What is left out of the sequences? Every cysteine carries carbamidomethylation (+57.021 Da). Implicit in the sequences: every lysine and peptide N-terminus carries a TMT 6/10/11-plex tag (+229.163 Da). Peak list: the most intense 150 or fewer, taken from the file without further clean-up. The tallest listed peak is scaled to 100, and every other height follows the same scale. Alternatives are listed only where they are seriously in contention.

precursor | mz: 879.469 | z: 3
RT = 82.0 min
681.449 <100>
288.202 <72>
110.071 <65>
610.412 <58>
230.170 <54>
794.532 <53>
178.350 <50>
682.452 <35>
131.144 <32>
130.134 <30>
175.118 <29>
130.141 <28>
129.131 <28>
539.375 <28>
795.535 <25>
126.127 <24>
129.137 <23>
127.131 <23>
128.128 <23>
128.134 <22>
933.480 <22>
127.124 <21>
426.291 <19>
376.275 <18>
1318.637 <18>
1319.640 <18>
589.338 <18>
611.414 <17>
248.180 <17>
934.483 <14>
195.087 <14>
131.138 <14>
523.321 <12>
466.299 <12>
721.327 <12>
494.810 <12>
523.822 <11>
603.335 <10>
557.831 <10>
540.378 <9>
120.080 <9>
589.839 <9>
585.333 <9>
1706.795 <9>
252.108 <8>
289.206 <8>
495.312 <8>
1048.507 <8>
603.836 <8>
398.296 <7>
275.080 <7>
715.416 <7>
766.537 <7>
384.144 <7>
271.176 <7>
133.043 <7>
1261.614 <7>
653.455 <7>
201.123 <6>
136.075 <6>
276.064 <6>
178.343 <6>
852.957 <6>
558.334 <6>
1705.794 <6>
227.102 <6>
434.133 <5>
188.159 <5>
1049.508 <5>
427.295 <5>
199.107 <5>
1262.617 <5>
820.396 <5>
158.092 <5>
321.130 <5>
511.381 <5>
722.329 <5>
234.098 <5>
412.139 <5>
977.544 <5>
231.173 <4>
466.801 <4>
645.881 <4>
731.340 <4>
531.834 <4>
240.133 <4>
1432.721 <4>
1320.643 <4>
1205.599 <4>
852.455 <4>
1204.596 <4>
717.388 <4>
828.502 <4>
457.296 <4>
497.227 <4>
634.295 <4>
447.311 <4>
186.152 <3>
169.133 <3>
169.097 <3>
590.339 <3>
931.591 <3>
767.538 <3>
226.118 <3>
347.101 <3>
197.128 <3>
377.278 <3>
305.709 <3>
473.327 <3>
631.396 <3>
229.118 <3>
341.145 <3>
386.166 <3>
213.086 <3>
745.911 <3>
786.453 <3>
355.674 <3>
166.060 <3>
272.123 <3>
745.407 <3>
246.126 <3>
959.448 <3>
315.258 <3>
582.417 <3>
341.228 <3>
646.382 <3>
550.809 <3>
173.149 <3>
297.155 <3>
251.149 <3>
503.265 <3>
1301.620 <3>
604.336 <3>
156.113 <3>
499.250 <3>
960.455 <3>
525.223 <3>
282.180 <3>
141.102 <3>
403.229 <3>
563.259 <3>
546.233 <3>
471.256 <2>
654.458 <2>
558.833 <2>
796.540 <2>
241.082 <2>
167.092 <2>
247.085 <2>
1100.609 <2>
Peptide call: PVIAAIHGGCIGGGVDLVSACDIR
P(correct): 99%
Alternatives: none in contention
PTMs: only the fixed ones | Elemental formula: C110[13C]4H191N32[15N]O34S2 | Bonds covered: 22 of 23 | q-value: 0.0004 | Protein: Delta(3,5)-Delta(2,4)-dienoyl-CoA isomerase, mitochondrial (Ech1, O35459) | Protein's organism: Mus musculus
Matched peaks: [(681.449, "b5"), (288.202, "y2"), (110.071, "immonium H"), (610.412, "b4"), (230.170, "whole tag"), (794.532, "b6"), (682.452, "b5 isotope"), (131.144, "reporter ion"), (130.134, "reporter ion"), (175.118, "y1"), (130.141, "reporter ion"), (129.131, "reporter ion"), (539.375, "b3"), (795.535, "b6 isotope"), (126.127, "reporter ion"), (129.137, "reporter ion"), (127.131, "reporter ion"), (128.128, "reporter ion"), (128.134, "reporter ion"), (933.480, "y8"), (127.124, "reporter ion"), (426.291, "b2"), (1318.637, "y13"), (1319.640, "y13 isotope"), (611.414, "b4 isotope"), (934.483, "y8 isotope"), (195.087, "internal HG"), (131.138, "reporter ion"), (523.321, "b9^2"), (466.299, "b7^2"), (721.327, "y6"), (494.810, "b8^2"), (523.822, "b9^2 isotope"), (603.335, "b10^2"), (540.378, "b3 isotope"), (1706.795, "y17 isotope"), (252.108, "internal HGG"), (289.206, "y2 isotope"), (495.312, "b8^2 isotope"), (1048.507, "y9"), (603.836, "b10^2 isotope"), (398.296, "a2"), (275.080, "internal GGC"), (766.537, "a6"), (271.176, "y2-NH3"), (133.043, "immonium C(cam)"), (1261.614, "y12"), (653.455, "a5"), (201.123, "internal DL-CO"), (276.064, "internal CD"), (852.957, "b16^2 isotope"), (1705.794, "y17"), (434.133, "internal SACD"), (1049.508, "y9 isotope"), (427.295, "b2 isotope"), (1262.617, "y12 isotope"), (820.396, "y7"), (158.092, "y1-NH3"), (511.381, "a3"), (722.329, "y6 isotope"), (412.139, "internal HGGC"), (231.173, "whole tag isotope"), (466.801, "b7^2 isotope"), (1320.643, "y13 2nd isotope"), (1205.599, "y11 isotope"), (852.455, "b16^2"), (1204.596, "y11"), (457.296, "b7-H2O^2"), (634.295, "y5"), (931.591, "b7"), (767.538, "a6 isotope"), (347.101, "internal ACD"), (229.118, "internal DL"), (745.911, "b14^2 isotope"), (272.123, "internal GVD"), (745.407, "b14^2"), (582.417, "a4"), (251.149, "internal IH"), (1301.620, "y13-NH3"), (604.336, "b10^2 2nd isotope"), (403.229, "y3"), (563.259, "y4"), (546.233, "y4-NH3"), (654.458, "a5 isotope"), (796.540, "b6 2nd isotope"), (167.092, "internal HG-CO")]

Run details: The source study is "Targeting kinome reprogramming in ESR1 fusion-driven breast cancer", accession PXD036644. The study's record names Homo sapiens and Mus musculus. Conditions of this sample: material: patient-derived xenograft tumor; clinical group: ER-positive breast cancer; fraction: 04. Proteolysis: trypsin. Instrument = LTQ Orbitrap; fragmentation = HCD.